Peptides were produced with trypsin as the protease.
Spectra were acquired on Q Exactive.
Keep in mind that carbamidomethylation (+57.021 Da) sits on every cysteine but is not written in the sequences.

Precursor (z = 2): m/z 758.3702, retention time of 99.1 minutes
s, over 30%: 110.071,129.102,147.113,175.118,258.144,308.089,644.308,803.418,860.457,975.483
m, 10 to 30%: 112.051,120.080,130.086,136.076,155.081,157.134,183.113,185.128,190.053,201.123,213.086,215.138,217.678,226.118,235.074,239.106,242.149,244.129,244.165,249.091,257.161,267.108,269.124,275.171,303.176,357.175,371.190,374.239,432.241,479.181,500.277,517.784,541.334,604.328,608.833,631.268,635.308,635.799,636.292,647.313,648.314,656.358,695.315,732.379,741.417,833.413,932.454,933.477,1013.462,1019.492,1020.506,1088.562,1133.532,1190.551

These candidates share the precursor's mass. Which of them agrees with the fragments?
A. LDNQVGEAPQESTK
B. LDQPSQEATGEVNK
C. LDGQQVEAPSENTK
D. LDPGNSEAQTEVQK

Option D.

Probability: 99%
Ion assignments: 129.102 y1-H2O | 644.308 y12++ | 147.113 y1 | 803.418 y7 | 258.144 y2-NH3 | 635.799 y12-NH3++ | 269.124 internal-PGN | 1190.551 y11 | 130.086 y1-NH3 | 201.123 a2 | 275.171 y2 | 604.328 y5 | 374.239 y3 | 635.308 y12-H2O++ | 1019.492 y9 | 257.161 y2-H2O | 732.379 y6 | 357.175 internal-EVQ | 1133.532 y10 | 1013.462 b10 | 932.454 y8